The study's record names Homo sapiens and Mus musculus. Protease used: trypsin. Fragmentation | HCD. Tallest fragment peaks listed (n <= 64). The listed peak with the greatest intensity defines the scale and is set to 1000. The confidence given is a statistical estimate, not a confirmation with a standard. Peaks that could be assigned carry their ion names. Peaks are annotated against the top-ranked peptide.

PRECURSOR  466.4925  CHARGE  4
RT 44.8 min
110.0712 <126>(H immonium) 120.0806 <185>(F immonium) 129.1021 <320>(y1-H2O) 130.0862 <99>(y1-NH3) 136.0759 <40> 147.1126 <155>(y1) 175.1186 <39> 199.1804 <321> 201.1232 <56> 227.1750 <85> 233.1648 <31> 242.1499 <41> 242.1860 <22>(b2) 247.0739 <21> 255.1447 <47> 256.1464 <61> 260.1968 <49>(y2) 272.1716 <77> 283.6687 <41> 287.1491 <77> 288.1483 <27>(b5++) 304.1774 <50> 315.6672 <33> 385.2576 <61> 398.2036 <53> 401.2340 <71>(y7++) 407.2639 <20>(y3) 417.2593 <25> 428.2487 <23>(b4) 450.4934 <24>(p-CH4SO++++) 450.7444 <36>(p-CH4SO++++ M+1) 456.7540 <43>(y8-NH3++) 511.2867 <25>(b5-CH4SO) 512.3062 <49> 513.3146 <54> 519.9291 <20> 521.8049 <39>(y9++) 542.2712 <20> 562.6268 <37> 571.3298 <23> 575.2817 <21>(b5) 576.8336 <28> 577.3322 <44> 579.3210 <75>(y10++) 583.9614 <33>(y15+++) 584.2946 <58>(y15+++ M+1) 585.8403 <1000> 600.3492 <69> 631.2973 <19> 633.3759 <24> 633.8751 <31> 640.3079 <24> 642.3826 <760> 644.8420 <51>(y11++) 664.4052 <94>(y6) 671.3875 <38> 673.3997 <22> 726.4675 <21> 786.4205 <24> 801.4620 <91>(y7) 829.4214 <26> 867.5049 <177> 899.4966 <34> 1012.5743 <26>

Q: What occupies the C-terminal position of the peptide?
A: That is lysine (K).

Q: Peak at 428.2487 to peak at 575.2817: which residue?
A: The residue matching the gap of 147.0330 is methionine (M) with oxidation, residue mass 147.0354.

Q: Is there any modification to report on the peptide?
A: Yes, this peptide carries oxidation on M5.

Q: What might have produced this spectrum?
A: LKGEM[+15.9949]MDLQHGSLFLK
Conf.: 98%
Next best: none close
Another precursor seems to contribute: ILFRPVASQLPR, charge 3, m/z 466.29; its peaks: y1 at 175.1186 | b2 at 227.1750 | y2 at 272.1716 | y3 at 385.2576 | y4 at 513.3146 | y5 at 600.3492 | y6 at 671.3875 | b6 at 726.4675 | y8 at 867.5049